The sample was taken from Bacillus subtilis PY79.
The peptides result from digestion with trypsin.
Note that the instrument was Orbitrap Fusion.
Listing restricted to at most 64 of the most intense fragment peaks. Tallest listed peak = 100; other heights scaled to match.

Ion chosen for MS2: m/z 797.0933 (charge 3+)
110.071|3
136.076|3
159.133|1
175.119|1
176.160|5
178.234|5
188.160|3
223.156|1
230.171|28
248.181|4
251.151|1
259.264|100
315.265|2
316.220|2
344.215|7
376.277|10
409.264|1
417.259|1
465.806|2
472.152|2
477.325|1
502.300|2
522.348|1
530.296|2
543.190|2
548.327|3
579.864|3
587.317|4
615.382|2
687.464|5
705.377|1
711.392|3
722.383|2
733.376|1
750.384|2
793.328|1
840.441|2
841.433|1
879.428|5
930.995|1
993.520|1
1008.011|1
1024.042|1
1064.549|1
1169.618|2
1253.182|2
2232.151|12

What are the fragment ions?
136.08 = imm(Y) | 230.17 = intact tag | 316.22 = a1 | 344.22 = b1 | 376.28 = y1 | 502.30 = a2 | 530.30 = b2 | 548.33 = y3 | 587.32 = b3 | 711.39 = y4 | 722.38 = a4 | 750.38 = b4 | 840.44 = y5 | 879.43 = b5

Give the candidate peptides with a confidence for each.
[+229.1629]-NWGYELAEK[+229.1629]EYGDK[+229.1629] 99%

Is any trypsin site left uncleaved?
Total missed: 1 (after K9).

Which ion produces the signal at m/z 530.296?
The signal at m/z 530.296 is annotated b2: the first 2 residues (NW), charge 1+.